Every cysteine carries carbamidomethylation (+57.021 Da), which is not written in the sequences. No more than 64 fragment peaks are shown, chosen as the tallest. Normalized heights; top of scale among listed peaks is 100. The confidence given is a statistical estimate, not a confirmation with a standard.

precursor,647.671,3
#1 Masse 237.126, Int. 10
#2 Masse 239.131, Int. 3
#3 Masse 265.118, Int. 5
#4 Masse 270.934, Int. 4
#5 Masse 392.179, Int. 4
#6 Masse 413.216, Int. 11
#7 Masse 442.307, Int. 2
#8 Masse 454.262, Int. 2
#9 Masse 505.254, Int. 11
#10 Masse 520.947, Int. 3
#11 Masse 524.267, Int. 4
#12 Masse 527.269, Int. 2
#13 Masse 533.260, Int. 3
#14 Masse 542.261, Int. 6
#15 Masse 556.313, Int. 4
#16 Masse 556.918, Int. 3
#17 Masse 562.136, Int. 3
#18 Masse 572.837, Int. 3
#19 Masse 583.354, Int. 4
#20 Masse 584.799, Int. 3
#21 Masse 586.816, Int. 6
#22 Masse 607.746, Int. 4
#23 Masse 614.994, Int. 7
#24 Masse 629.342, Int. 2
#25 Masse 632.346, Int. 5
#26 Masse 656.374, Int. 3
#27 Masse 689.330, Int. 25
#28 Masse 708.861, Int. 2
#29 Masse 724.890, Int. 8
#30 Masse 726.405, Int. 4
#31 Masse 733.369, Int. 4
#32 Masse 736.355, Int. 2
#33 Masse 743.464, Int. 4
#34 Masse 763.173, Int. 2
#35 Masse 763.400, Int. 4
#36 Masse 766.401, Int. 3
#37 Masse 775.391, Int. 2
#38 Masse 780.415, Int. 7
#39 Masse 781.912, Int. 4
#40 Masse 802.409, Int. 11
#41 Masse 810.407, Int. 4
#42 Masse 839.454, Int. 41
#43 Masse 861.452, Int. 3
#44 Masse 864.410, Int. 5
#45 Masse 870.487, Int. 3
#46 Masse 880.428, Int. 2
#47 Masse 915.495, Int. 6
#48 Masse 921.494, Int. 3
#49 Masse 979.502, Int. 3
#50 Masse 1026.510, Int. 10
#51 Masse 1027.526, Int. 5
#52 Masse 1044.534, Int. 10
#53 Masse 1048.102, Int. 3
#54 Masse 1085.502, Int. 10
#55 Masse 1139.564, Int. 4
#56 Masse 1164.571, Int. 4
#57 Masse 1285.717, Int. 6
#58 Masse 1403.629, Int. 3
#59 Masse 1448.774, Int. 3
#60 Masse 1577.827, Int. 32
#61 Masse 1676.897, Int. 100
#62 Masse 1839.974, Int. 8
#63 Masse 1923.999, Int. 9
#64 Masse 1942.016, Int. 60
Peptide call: TYVEYIKELIFEHEK (almost certain, 99%)
Modifications: none
Theoretical neutral mass: 1939.9931 Da
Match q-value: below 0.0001
From protein: PAS domain S-box-containing protein (SAMN05444388_105270, A0A1M7BGP5)
Species: Flavobacterium johnsoniae
Observed mass: 1939.991 Da
Order taken from the database: H13-K15
Labelled peaks: y3 +HEK (413.216) | y4 +E (542.261) | y5 +F (689.330) | y6 +I (802.409) | y7 +L (915.495) | y8 +E (1044.534) | y9++ +K (586.816) | y10 +I (1285.717) | y11 +Y (1448.774) | y11++ (724.890) | y12 +E (1577.827) | y13 +V (1676.897) | y14 +Y (1839.974) | b2 +TY (265.118) | b8 (1026.510) | y8-NH3 (1027.526) | y12-H2O++ (780.415) | b7-NH3 (880.428) | b8-NH3++ (505.254) | a2 (237.126) | YVE internal (392.179)

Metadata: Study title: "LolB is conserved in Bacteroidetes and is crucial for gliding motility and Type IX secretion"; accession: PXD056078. Organism of origin: Flavobacterium johnsoniae. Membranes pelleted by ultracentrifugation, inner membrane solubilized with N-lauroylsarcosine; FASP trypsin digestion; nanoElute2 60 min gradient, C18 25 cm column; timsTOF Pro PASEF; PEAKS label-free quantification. Protein digestion was performed with trypsin. The instrument was timsTOF Pro.